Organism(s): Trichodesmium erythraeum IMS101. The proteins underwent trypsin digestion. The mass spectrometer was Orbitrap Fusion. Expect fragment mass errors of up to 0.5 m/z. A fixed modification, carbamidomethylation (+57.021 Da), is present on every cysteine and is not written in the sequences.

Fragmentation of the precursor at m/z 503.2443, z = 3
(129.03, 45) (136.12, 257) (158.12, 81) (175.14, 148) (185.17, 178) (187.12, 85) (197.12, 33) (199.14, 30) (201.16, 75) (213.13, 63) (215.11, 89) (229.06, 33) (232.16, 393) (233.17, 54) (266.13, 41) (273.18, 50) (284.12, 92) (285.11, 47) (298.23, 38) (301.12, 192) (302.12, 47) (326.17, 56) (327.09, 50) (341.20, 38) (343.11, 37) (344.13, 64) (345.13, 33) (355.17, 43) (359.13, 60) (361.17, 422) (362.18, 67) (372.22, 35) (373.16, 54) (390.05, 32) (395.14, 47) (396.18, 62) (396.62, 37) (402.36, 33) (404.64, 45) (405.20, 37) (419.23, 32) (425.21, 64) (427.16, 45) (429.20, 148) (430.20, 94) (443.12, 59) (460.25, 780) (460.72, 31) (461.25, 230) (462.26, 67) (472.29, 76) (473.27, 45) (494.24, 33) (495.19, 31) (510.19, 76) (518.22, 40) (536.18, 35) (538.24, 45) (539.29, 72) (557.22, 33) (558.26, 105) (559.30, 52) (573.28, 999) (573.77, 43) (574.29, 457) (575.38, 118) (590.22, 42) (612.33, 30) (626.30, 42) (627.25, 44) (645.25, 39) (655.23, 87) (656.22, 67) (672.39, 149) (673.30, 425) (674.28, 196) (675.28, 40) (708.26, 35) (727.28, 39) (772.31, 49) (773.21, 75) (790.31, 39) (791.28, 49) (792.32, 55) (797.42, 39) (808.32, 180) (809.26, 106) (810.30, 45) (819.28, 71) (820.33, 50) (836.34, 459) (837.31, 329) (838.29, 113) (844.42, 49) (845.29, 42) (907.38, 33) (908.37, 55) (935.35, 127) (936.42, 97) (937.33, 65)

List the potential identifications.
YHQEDYVIVEGR
Confidence: confident, 99%

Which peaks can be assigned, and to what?
175.14 y1 | 232.16 y2 | 361.17 y3 | 460.25 y4 | 573.28 y5 | 672.39 y6 | 301.12 b2 | 429.20 b3 | 558.26 b4 | 673.30 b5 | 836.34 b6 | 935.35 b7 | 158.12 y1-17 | 284.12 b2-17 | 655.23 b5-18 | 273.18 a2 | 215.11 y2-17 or b3^2 | 136.12 immonium Y | 362.18 y3 M+1 | 559.30 b4 M+1 | 674.28 b5 M+1 | 936.42 b7 M+1

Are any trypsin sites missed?
It has none.

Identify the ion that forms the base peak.
m/z 573.28 represents y5, namely the last 5 residues (IVEGR), charge 1+.

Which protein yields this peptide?
Single-strand binding protein/Primosomal replication protein n (Tery_3185, Q10ZL4), residues 61 to 72.